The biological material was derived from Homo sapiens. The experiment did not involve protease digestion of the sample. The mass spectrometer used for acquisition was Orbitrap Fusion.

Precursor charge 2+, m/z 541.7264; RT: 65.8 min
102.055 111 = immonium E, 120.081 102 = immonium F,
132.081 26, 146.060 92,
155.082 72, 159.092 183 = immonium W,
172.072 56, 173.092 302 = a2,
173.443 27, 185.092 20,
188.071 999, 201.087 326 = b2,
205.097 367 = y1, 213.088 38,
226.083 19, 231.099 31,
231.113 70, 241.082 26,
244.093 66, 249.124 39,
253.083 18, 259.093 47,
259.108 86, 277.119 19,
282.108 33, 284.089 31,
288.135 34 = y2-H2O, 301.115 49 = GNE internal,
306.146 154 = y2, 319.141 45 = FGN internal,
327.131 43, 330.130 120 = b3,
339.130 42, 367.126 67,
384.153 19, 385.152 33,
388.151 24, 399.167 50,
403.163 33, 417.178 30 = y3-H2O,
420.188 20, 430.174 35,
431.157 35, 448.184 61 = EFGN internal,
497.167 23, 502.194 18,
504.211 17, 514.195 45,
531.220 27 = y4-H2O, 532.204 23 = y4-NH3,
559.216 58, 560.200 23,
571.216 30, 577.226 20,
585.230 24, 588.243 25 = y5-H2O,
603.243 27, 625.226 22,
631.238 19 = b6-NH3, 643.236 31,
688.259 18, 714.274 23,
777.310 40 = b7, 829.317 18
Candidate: AEEFGNETW
Conf.: 0.99
Alternative assignments: none
Mods: none
Matched intensity: 44%
Bonds covered: 4 of 8
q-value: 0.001
Protein's organism: Homo sapiens
Precursor neutral mass: 1081.438 Da